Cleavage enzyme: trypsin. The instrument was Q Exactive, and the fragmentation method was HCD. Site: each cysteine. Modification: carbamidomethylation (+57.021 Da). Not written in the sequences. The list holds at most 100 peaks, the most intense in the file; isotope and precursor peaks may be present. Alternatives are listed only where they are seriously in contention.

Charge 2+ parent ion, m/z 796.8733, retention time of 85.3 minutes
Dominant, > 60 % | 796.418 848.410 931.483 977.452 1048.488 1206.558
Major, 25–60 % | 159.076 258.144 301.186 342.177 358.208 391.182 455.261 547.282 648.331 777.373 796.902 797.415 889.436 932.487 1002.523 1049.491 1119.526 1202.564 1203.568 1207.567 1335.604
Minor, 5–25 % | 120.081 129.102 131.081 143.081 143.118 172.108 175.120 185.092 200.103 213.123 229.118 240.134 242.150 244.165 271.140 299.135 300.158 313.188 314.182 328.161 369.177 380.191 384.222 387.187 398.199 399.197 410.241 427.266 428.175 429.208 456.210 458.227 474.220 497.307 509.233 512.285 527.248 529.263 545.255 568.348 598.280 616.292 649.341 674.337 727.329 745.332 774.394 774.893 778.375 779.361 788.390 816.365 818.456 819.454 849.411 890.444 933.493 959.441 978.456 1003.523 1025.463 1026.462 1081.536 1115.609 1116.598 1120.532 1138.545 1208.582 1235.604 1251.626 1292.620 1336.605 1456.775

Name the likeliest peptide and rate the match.
SAVESAAEAETRPSTS
Confidence in the match: 99%
Lower-ranked matches: none found

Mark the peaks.
391.182 = y(4), 547.282 = y(5), 648.331 = y(6), 777.373 = y(7), 848.410 = y(8), 977.452 = y(9), 1048.488 = y(10), 1119.526 = y(11), 1206.558 = y(12), 1335.604 = y(13), 159.076 = b(2), 258.144 = b(3), 387.187 = b(4), 474.220 = b(5), 545.255 = b(6), 616.292 = b(7), 745.332 = b(8), 816.365 = b(9), 1202.564 = b(12), 959.441 = y(9)-H2O, 240.134 = b(3)-H2O, 369.177 = b(4)-H2O, 456.210 = b(5)-H2O, 527.248 = b(6)-H2O, 598.280 = b(7)-H2O, 727.329 = b(8)-H2O, 131.081 = a(2), 143.081 = internal-AA, 185.092 = internal-PS, 229.118 = internal-VE, 778.375 = y(7) isotope, 849.411 = y(8) isotope, 978.456 = y(9) isotope, 1049.491 = y(10) isotope, 1120.532 = y(11) isotope, 1203.568 = b(12) isotope, 1207.567 = y(12) isotope, 1336.605 = y(13) isotope

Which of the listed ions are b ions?
b2, b3, b4, b5, b6, b7, b8, b9 and b12.

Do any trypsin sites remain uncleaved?
No missed cleavages.

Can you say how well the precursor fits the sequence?
Error -0.3 ppm vs. calculated m/z 796.8736.

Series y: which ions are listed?
y4, y5, y6, y7, y8, y9, y10, y11, y12 and y13.